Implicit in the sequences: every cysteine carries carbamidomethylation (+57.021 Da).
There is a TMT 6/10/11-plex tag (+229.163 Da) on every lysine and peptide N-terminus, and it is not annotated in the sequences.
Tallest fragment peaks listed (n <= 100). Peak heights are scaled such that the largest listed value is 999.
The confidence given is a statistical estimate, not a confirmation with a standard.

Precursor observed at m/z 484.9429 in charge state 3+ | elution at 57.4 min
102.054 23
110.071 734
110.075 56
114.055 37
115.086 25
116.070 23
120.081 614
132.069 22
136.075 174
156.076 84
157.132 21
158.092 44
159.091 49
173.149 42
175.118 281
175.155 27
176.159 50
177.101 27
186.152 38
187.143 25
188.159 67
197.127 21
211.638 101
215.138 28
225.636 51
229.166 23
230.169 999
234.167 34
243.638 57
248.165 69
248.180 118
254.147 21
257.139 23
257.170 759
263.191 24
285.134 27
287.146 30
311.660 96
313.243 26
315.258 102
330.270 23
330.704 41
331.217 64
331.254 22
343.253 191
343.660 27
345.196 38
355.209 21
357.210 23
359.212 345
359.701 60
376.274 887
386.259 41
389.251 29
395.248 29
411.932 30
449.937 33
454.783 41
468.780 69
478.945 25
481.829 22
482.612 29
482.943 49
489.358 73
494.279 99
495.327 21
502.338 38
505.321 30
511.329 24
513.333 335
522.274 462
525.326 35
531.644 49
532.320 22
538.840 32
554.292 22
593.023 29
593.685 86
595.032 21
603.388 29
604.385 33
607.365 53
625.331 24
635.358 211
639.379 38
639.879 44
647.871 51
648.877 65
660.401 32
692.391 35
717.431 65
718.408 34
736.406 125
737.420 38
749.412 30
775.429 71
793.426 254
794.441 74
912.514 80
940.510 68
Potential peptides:
#1 EYLTGFHK, 0.99
Mods: only the fixed ones
Elemental formula: C63[13C]8H107N13[15N]2O17
Calculated mass: 1451.8178 Da
Precursor mass error: -7.5 ppm
Share of listed intensity explained: 63%
Bonds covered: 7 of 7
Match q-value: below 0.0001
From protein: Nucleolar protein 12 (Nol12, Q8BG17)
Residues: 30-37
Taxon: Mus musculus
Neutral mass: 1451.807 Da
Stretches of unproven order: none
Fragment matches: immonium E = 102.054; immonium H = 110.071; immonium F = 120.081; immonium Y = 136.075; LT-CO internal = 187.143; LT-H2O internal = 197.127; LT internal = 215.138; tag ion = 230.169; FH-CO internal = 257.139; y2²⁺ = 257.170; FH internal = 285.134; y3²⁺ = 330.704; a1 = 331.217; b1 = 359.212; y1 = 376.274; p-H2O³⁺ = 478.945; a2 = 494.279; y2 = 513.333; b2 = 522.274; a3 = 607.365; b3 = 635.358; y3 = 660.401; b4 = 736.406; b5 = 793.426

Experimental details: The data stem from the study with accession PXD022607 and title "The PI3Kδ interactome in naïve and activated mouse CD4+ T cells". Biological source: Mus musculus. Experimental condition: material: CD4+ T cell blasts; extract: streptavidin affinity purification; mixed: p110δ-AviTag vs control pull-down, unstimulated vs TCR-stimulated. Protein digestion was performed with trypsin. Fragmentation: HCD; instrument: Q Exactive Plus.